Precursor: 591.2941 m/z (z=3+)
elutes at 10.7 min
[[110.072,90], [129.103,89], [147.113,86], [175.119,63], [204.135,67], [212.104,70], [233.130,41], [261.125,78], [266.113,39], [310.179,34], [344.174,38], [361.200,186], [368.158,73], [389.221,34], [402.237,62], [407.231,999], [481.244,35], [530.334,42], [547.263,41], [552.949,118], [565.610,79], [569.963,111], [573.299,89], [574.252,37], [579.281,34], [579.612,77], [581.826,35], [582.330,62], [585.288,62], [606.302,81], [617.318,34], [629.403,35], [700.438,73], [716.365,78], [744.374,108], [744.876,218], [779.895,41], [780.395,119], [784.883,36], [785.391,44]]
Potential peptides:
- VRGVAM(ox)NAVDHPYGGGR | 0.60
Precursor neutral mass: 1770.860 Da
Fragment ions:
110.07: H immonium
175.12: y1
569.96: precursor-CH4SO 3+
585.29: precursor-H2O 3+
606.30: y6
744.37: b7

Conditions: Organisms in this study: Nitratidesulfovibrio vulgaris str. Hildenborough and Methanococcus maripaludis S2. Recorded for this sample: material: whole cells; medium: CCMA medium, anaerobic, 37 °C; time: stationary phase. Proteolysis was carried out with trypsin. Data were collected with HCD fragmentation on Orbitrap Exploris 480.